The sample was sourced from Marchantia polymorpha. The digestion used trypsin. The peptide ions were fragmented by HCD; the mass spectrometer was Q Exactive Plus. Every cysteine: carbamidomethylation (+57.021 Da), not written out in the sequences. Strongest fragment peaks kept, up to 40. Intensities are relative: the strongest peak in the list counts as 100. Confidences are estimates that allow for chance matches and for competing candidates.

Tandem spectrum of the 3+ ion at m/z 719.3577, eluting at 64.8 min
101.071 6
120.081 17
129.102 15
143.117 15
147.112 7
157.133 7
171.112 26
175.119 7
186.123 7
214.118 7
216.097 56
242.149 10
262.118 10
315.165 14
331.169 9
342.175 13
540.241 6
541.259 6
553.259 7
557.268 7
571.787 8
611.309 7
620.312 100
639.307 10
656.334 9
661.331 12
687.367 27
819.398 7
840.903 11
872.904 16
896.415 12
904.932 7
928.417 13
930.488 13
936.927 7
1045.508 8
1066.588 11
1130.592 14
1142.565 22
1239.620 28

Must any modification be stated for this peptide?
No modification to report.

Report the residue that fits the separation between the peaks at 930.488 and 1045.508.
The gap equals 115.020 and corresponds to aspartate (D), which has a residue mass of 115.027.

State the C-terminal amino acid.
Lysine (K)

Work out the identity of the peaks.
147.112 → y1
687.367 → y6
930.488 → y9
1045.508 → y10
1142.565 → y11
571.787 → y11^2
1239.620 → y12
620.312 → y12^2
216.097 → b2
315.165 → b3
557.268 → b5
656.334 → b6
129.102 → y1-H2O
611.309 → y12-H2O^2
540.241 → b5-NH3
639.307 → b6-NH3
186.123 → NV-CO internal
214.118 → NV internal
262.118 → FN internal
342.175 → NVQ internal
541.259 → PDEAK internal
553.259 → PPDGSV internal
101.071 → imm. Q
120.081 → imm. F

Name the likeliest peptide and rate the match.
TNVQNVFNPPDGSVPDEAKK
P(correct): 99%